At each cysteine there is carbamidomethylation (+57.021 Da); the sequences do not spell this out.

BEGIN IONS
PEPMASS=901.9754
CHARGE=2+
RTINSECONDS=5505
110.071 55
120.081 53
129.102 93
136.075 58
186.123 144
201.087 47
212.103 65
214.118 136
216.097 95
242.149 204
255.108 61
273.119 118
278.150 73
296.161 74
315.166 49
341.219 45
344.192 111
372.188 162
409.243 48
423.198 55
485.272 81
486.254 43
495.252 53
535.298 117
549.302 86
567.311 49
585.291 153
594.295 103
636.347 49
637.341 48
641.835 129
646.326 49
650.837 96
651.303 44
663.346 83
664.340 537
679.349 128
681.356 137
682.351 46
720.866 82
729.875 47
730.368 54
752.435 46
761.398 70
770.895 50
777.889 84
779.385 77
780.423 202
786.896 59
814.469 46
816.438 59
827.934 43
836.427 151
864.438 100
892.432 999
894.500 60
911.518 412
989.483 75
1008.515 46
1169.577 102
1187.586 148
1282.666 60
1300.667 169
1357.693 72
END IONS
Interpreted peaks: 110.071 H immonium | 186.123 internal NV-CO | 214.118 internal NV | 216.097 internal TN | 242.149 b2 | 255.108 internal GTN-H2O | 273.119 internal GTN | 278.150 internal PPT-H2O | 296.161 internal PPT | 315.166 internal TNV | 341.219 b3 | 372.188 internal GTNV | 409.243 internal PPTL | 423.198 internal VGHE | 485.272 y5-H2O | 486.254 y5-NH3 | 495.252 b9++ | 535.298 b5 | 567.311 internal PPTLGT | 585.291 b11-H2O++ | 594.295 b11++ | 636.347 a6 | 637.341 internal PMPPTL | 641.835 b12-H2O++ | 646.326 b6-H2O | 650.837 b12++ | 664.340 b6 | 679.349 b13++ | 720.866 b14-H2O++ | 729.875 b14++ | 761.398 b7 | 777.889 b15-H2O++ | 786.896 b15++ | 814.469 y8 | 836.427 b16++ | 864.438 a8 | 892.432 b8 | 894.500 y9-NH3 | 911.518 y9 | 989.483 b9 | 1169.577 b11-H2O | 1187.586 b11 | 1282.666 b12-H2O | 1300.667 b12 | 1357.693 b13
Top hit: IQVGHEPMPPTLGTNVL
Certainty: 99%
Formula: C80H131N21O24S
Calculated monoisotopic mass: 1801.9397 Da
Error: -1.9 ppm
Share of listed intensity explained: 80%
Bonds covered: 13 of 16
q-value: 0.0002
From protein: Mitochondrial carrier homolog 1 (MTCH1, Q9NZJ7)
Organism: Homo sapiens
Order not fixed by the main ion series: I1-Q2, G4-H5, P10-T11

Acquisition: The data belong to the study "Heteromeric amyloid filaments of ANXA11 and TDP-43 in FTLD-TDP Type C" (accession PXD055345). Biological source: Homo sapiens. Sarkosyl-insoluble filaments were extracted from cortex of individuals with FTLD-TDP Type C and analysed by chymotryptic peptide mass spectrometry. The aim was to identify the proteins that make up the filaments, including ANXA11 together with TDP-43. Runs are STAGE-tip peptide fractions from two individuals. Cleaved with chymotrypsin. Fragmentation by HCD; spectra measured on Q Exactive Plus.